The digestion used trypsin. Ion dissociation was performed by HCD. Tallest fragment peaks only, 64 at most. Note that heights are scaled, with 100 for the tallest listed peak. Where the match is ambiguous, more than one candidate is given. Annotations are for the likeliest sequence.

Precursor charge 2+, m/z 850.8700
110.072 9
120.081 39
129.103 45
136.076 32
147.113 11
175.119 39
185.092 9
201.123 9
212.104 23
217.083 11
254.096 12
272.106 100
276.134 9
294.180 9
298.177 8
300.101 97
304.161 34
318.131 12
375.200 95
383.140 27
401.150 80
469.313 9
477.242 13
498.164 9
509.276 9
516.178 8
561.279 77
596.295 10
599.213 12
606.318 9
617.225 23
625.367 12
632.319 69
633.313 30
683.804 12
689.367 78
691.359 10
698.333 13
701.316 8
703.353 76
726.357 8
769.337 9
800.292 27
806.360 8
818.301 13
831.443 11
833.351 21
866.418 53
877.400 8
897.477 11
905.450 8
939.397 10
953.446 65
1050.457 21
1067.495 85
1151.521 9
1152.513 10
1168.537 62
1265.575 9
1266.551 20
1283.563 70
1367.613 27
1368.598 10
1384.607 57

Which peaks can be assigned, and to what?
  175.119 y1
  304.161 y2
  375.200 y3
  561.279 y4
  632.319 y5
  703.353 y6
  866.418 y7
  953.446 y8
  1067.495 y9
  1168.537 y10
  1283.563 y11
  1384.607 y12
  1050.457 y9-NH3
  1151.521 y10-NH3
  1266.551 y11-NH3
  683.804 y12-H2O++
  818.301 b8-NH3
  201.123 int(VT)
  217.083 int(TD)
  318.131 int(TDT)
  136.076 Imm-Y

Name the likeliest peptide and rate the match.
C(+57.02)GVTDTNSYAAWAER
Conf.: 99%

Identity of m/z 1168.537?
The ion at m/z 1168.537 is y10, corresponding to the last 10 residues (TNSYAAWAER), charge 1+.